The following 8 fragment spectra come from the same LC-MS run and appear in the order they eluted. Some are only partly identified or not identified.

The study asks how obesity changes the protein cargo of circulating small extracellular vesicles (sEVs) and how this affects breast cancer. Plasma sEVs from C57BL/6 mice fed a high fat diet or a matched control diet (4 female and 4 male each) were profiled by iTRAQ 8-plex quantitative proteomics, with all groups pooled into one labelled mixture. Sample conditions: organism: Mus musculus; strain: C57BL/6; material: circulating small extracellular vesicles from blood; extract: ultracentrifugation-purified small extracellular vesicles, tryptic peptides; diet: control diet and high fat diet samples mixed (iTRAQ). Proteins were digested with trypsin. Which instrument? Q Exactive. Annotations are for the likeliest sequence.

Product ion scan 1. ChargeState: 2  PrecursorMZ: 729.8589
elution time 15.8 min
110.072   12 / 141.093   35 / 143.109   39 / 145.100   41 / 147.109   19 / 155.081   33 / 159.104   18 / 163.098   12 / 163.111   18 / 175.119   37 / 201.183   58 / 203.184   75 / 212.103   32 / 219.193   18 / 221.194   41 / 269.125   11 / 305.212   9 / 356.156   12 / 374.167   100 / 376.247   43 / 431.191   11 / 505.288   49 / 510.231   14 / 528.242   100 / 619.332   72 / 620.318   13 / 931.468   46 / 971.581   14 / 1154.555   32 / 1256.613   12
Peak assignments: y5 at 374.167, y6 +G at 431.191, y7 +P at 528.242, b1 +(+304.21)-A at 376.247, b2 +E at 505.288, b3 +N at 619.332, b6 +PTN at 931.468, y5-H2O at 356.156, y7-H2O at 510.231, PG internal at 155.081, NP internal at 212.103, NPG internal at 269.125, intact tag at 305.212
First choice: (+304.21)-AENPTNPGPGGSG
Conf.: 0.99

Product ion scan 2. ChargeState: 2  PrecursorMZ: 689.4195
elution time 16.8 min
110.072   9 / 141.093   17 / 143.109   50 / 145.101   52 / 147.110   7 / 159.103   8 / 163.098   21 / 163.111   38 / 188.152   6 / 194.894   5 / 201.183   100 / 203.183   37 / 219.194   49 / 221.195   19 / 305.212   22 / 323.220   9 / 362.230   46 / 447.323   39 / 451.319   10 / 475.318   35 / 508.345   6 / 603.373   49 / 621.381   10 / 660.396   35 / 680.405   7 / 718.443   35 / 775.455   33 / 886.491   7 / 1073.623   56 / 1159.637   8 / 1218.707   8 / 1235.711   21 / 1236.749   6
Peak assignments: y1 +K(+304.21) at 451.319, y2 +G at 508.345, y3 +P(+15.99) at 621.381, y4 +P at 718.443, y5 +G at 775.455, b1 +(+304.21)-G at 362.230, b2 +L at 475.318, b3 +Q at 603.373, b4 +G at 660.396, y6-NH3 at 886.491, a2 at 447.323, precursor-H2O²⁺ at 680.405, intact tag at 305.212
First choice: (+304.21)-GLQGPP(+15.99)GK(+304.21)
Conf.: 0.75

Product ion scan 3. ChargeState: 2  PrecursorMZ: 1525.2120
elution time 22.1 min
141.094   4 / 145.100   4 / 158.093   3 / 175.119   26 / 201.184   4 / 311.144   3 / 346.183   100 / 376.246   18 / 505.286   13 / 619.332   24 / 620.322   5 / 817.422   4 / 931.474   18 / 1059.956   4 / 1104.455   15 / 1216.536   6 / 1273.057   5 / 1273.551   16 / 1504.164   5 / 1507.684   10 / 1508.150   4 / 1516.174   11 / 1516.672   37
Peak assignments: y1 +R at 175.119, y3 +GN at 346.183, y12 at 1104.455, y22²⁺ at 1059.956, y26²⁺ at 1273.057, b1 +(+304.21)-A at 376.246, b2 +E at 505.286, b3 +N at 619.332, b5 +PT at 817.422, b6 +N at 931.474, y1-NH3 at 158.093, precursor-H2O²⁺ at 1516.174, precursor-NH3²⁺ at 1516.672
First choice: (+304.21)-AENPTNPGPGGSGYWRPGNSGSGSDGNR
Conf.: 0.90

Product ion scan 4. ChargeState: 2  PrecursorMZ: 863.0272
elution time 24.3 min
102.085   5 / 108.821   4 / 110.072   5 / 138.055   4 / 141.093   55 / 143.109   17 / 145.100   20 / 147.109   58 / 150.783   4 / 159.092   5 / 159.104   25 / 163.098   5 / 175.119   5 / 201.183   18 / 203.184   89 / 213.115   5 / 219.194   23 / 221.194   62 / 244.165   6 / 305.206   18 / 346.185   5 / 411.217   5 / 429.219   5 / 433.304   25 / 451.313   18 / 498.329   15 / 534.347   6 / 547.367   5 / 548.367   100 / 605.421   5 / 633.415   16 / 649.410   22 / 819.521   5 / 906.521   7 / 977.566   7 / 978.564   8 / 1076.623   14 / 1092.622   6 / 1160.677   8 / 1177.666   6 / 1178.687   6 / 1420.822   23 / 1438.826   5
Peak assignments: y1 +K(+304.21) at 451.313, y2 +P at 548.367, y3 +T at 649.410, y5 +AV at 819.521, y7 +SW at 1092.622, b2 +K(+304.21)T at 534.347, b3 +V at 633.415, b5 +SW at 906.521, b6 +A at 977.566, b7 +V at 1076.623, b8 +T at 1177.666, y1-H2O at 433.304, a3 at 605.421, immonium W at 159.092, intact tag at 305.206, b6 isotope at 978.564
First choice: K(+304.21)TVSWAVTPK(+304.21)
Conf.: 0.75
Competing matches: (+304.21)-KTVSWAVTPK(+304.21) (confidence 0.15)
Localization is not certain.

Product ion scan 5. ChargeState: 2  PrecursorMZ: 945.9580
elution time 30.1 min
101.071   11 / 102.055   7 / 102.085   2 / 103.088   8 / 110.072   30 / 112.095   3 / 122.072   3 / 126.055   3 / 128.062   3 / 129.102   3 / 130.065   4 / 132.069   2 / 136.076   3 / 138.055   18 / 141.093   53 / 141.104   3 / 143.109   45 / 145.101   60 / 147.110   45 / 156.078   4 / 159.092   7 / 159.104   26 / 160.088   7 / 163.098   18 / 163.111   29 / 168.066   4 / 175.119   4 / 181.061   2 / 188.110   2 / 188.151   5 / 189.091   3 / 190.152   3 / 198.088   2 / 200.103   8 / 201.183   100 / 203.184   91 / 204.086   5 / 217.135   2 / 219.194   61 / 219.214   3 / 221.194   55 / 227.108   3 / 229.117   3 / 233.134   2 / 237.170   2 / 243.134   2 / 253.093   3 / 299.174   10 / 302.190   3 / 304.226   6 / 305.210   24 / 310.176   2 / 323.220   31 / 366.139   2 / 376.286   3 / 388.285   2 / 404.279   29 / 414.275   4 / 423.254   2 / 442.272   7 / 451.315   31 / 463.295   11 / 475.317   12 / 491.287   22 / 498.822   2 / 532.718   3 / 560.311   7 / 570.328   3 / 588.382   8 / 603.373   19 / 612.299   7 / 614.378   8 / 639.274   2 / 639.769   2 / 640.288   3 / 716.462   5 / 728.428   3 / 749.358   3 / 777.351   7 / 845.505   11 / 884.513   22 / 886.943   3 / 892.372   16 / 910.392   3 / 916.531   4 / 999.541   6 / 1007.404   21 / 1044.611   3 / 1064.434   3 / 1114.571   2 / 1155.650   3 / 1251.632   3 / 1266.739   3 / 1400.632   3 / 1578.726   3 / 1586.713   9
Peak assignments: y1 +K[+304.2054] at 451.315, y2 +Y at 614.378, y3 +N at 728.428, y5 +GV at 884.513, y6 +N[+0.9840] at 999.541, y7 +D at 1114.571, y8 +H at 1251.632, y9 +C[+45.9877] at 1400.632, b1 +[+304.2054]-W at 491.287, b2 +C[+45.9877] at 640.288, b3 +H at 777.351, b4 +D at 892.372, b5 +N[+0.9840] at 1007.404, b6 +G at 1064.434, b6²⁺ at 532.718, b8²⁺ +VN at 639.274, a1 at 463.295, a2 at 612.299, a3 at 749.358, immonium H at 110.072, immonium Y at 136.076, immonium W at 159.092
First choice: [+304.2054]-WC[+45.9877]HDN[+0.9840]GVNYK[+304.2054]
Conf.: 0.90

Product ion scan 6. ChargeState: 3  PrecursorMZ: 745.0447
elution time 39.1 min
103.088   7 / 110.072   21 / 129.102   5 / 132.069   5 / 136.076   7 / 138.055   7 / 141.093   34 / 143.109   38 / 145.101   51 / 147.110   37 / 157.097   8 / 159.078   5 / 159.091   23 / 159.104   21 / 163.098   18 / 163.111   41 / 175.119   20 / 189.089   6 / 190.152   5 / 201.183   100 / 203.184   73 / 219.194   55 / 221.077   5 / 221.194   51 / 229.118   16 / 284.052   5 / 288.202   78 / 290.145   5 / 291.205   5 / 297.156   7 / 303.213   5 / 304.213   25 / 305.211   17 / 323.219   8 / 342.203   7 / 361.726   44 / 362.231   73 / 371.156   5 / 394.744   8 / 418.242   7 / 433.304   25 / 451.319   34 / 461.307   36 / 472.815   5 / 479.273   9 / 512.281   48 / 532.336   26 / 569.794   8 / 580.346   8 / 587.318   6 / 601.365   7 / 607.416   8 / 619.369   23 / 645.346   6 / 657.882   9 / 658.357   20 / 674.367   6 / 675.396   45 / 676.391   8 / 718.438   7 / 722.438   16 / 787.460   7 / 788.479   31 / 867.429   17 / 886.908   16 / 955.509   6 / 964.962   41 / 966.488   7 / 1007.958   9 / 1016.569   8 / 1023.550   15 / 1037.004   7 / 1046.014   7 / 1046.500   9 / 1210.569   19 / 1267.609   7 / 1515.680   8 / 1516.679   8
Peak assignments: y1 +K[+304.2054] at 451.319, y2 +R at 607.416, y2²⁺ at 304.213, y3 +N[+0.9840] at 722.438, y3²⁺ at 361.726, y5 +WN[+0.9840] at 1023.550, y5²⁺ at 512.281, y6²⁺ +D at 569.794, y7 +E at 1267.609, y9 +C[+45.9877]V at 1515.680, y12²⁺ +ASV at 886.908, b1 +[+304.2054]-G at 362.231, b2 +V at 461.307, b3 +A at 532.336, b4 +S at 619.369, b5 +V at 718.438, b6 +C[+45.9877] at 867.429, b7 +V at 966.488, b9 +ED at 1210.569, b4-H2O at 601.365, a2 at 433.304, immonium W at 159.091, intact tag at 305.211, y9 isotope at 1516.679
First choice: [+304.2054]-GVASVC[+45.9877]VEDWN[+0.9840]N[+0.9840]RK[+304.2054]
Conf.: 0.90

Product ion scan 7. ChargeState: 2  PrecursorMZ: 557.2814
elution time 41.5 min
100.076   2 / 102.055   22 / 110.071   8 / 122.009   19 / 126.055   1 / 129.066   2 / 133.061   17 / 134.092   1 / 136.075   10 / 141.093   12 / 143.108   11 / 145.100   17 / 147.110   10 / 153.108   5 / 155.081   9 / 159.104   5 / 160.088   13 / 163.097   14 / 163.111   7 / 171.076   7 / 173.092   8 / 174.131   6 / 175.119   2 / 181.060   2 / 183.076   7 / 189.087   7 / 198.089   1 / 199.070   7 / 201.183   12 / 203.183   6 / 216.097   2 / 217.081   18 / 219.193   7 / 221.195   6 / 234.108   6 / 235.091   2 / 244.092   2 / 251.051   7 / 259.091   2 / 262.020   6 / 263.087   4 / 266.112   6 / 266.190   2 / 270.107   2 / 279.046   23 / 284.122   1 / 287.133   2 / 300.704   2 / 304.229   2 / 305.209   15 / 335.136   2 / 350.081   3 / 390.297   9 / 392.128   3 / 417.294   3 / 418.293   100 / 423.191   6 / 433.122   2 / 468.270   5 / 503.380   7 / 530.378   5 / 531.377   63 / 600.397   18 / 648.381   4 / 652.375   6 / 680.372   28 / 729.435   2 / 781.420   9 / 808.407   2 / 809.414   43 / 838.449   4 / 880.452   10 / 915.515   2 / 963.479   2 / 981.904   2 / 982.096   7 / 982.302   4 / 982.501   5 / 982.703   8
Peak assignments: y1 +N at 133.061, y2 +T at 234.108, b1 +[+304.2054]-L at 418.293, b2 +I at 531.377, b3 +C[+45.9877] at 680.372, b4 +E at 809.414, b5 +A at 880.452, y2-H2O at 216.097, y2-NH3 at 217.081, y3-H2O at 287.133, b6-H2O at 963.479, a1 at 390.297, a2 at 503.380, a3 at 652.375, a4 at 781.420, AT-H2O internal at 155.081, AT internal at 173.092, IC[+45.9877]-CO internal at 235.091, C[+45.9877]E-CO internal at 251.051, IC[+45.9877] internal at 263.087, C[+45.9877]E internal at 279.046, C[+45.9877]EA internal at 350.081, IC[+45.9877]E internal at 392.128, immonium E at 102.055, intact tag at 305.209
First choice: [+304.2054]-LIC[+45.9877]EATN
Conf.: 0.80

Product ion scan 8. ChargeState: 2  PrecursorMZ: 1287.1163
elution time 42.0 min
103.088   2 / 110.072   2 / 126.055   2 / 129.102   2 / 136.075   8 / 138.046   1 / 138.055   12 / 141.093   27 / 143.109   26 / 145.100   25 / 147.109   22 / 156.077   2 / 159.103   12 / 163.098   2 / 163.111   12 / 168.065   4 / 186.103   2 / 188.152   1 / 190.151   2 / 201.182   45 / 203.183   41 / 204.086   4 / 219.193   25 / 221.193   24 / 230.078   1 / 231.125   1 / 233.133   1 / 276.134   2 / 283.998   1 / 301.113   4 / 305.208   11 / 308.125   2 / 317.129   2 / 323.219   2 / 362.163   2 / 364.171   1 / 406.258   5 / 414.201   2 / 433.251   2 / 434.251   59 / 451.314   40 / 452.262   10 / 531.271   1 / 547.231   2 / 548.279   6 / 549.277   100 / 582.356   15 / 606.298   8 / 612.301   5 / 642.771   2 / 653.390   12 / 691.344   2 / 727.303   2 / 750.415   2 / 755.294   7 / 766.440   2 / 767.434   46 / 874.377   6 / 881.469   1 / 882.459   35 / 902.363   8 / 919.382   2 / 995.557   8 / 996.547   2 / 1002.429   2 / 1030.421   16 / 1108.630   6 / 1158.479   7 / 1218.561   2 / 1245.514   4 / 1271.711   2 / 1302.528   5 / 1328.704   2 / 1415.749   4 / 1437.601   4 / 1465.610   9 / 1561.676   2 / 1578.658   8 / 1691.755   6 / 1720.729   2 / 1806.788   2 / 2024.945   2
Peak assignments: y1 +K[+304.2054] at 451.314, y2 +M at 582.356, y3 +A at 653.390, y4 +N at 767.434, y5 +N[+0.9840] at 882.459, y6 +L at 995.557, y7 +L at 1108.630, y9 +GY at 1328.704, y10 +S at 1415.749, y15 at 2024.945, b1 +[+304.2054]-E at 434.251, b2 +N[+0.9840] at 549.277, b3 +G at 606.298, b4 +C[+45.9877] at 755.294, b5 +F at 902.363, b6 +Q at 1030.421, b7 +Q at 1158.479, b8 +S at 1245.514, b9 +G at 1302.528, b10 +Y at 1465.610, b11 +L at 1578.658, b12 +L at 1691.755, b13 +N[+0.9840] at 1806.788, y4-NH3 at 750.415, b2-H2O at 531.271, a1 at 406.258, a4 at 727.303, a6 at 1002.429, a10 at 1437.601, N[+0.9840]N internal at 230.078, FQ internal at 276.134, N[+0.9840]NA internal at 301.113, SGY internal at 308.125, immonium Y at 136.075, intact tag at 305.208
First choice: [+304.2054]-EN[+0.9840]GC[+45.9877]FQQSGYLLN[+0.9840]NAMK[+304.2054]
Conf.: 0.90